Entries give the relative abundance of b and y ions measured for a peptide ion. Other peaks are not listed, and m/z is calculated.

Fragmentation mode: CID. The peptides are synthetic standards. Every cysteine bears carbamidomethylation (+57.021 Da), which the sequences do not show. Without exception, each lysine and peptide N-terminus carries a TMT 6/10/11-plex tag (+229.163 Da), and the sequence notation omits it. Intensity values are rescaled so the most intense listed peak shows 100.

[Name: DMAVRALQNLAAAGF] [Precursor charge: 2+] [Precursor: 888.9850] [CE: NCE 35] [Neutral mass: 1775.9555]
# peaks
345.197 | 5 (b1)
476.238 | 2 (b2)
547.275 | 3 (b3)
549.303 | 1 (y6)
557.816 | 3 (b8^2)
566.317 | 2 (y11^2)
614.837 | 14 (b9^2)
615.851 | 2 (y12^2)
646.343 | 3 (b4)
663.346 | 3 (y7)
671.379 | 21 (b10^2)
706.898 | 68 (b11^2)
742.416 | 100 (b12^2)
777.935 | 76 (b13^2)
791.405 | 2 (y8)
802.444 | 4 (b5)
806.446 | 37 (b14^2)
873.481 | 1 (b6)
986.565 | 5 (b7)
1114.624 | 5 (b8)
1131.627 | 3 (y11)
1228.667 | 3 (b9)
1230.695 | 2 (y12)
1301.732 | 2 (y13)
1341.751 | 4 (b10)
1412.788 | 5 (b11)
1432.773 | 5 (y14)
1483.825 | 2 (b12)
//

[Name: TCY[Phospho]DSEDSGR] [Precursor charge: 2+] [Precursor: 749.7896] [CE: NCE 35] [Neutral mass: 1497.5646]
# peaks
232.140 | 3 (y2)
319.172 | 64 (y3)
325.641 | 1 (y6^2)
331.218 | 4 (b1)
383.154 | 1 (y7^2)
434.199 | 14 (y4)
491.249 | 4 (b2)
504.669 | 30 (y8^2)
563.242 | 7 (y5)
584.684 | 8 (y9^2)
650.274 | 100 (y6)
734.278 | 19 (b3)
765.301 | 3 (y7)
849.305 | 78 (b4)
936.337 | 11 (b5)
1008.331 | 3 (y8)
1065.380 | 14 (b6)
1168.361 | 7 (y9)
1180.407 | 70 (b7)
1267.439 | 3 (b8)
1324.460 | 10 (b9)
//

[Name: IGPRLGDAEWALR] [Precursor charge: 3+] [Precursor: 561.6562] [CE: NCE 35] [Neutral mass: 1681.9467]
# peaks
175.119 | 6 (y1)
288.203 | 2 (y2)
327.218 | 9 (b4^2)
343.254 | 6 (b1)
359.240 | 4 (y3)
400.276 | 6 (b2)
412.271 | 1 (b6^2)
469.785 | 100 (b7^2)
497.328 | 3 (b3)
505.303 | 5 (b8^2)
515.769 | 2 (y9^2)
545.319 | 25 (y4)
569.825 | 13 (b9^2)
593.820 | 1 (y10^2)
642.346 | 2 (y11^2)
653.430 | 1 (b4)
662.864 | 13 (b10^2)
670.857 | 10 (y12^2)
674.362 | 6 (y5)
698.383 | 56 (b11^2)
745.399 | 51 (y6)
754.925 | 28 (b12^2)
766.514 | 5 (b5)
860.426 | 2 (y7)
917.448 | 6 (y8)
1030.532 | 4 (y9)
1138.642 | 1 (b9)
//

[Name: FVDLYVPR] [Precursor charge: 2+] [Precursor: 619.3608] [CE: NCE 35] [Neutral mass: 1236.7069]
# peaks
175.119 | 2 (y1)
272.172 | 5 (y2)
371.240 | 2 (y3)
377.239 | 7 (b1)
476.307 | 5 (b2)
534.303 | 4 (y4)
591.334 | 100 (b3)
647.388 | 85 (y5)
704.418 | 7 (b4)
762.414 | 6 (y6)
861.483 | 9 (y7)
867.481 | 17 (b5)
966.550 | 18 (b6)
1063.603 | 10 (b7)
//